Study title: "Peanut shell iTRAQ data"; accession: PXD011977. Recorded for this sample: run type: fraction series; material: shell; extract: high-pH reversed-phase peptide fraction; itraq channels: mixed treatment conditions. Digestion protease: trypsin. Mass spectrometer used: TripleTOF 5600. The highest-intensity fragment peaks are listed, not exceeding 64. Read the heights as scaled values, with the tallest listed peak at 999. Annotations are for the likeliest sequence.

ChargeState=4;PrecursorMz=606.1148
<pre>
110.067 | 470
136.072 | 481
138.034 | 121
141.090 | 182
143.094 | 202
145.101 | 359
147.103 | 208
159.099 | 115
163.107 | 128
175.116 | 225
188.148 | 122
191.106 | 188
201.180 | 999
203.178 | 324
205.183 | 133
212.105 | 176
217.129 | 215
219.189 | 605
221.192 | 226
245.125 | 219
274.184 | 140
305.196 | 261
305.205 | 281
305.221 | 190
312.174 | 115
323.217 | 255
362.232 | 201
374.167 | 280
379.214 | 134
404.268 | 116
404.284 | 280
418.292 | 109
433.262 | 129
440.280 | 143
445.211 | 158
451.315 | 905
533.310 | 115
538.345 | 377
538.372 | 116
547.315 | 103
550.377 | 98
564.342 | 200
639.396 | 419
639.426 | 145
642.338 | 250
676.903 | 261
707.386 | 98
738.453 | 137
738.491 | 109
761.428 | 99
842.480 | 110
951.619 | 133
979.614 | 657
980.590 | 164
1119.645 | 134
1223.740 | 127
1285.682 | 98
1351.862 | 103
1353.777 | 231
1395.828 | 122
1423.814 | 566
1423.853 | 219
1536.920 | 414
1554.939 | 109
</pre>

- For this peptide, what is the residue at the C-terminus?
  K (lysine).

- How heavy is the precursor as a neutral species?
  From (m/z − 1.00728) × 4 we get 2420.430 Da.

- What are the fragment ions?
  362.232: b1
374.167: PFE internal
445.211: PFEA internal
451.315: y1
538.345: y2
547.315: b3
639.396: y3
676.903: b7^2
738.453: y4
842.480: b10^2
951.619: a4
979.614: b4
980.590: y6-H2O
1223.740: b6
1423.814: b8
1536.920: b9

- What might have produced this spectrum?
  1. [iTRAQ8plex]-GANK[iTRAQ8plex]PFEAIFVTSK[iTRAQ8plex] 99%

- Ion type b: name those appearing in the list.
  b1, b3, b4, b6, b7, b8, b9 and b10.

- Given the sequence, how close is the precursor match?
  Theory gives m/z 606.1122; the error is then +4.3 ppm.

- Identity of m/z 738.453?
  Ion y4 is the peak at m/z 738.453: the last 4 residues (VTSK), charge 1+.

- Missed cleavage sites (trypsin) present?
  None.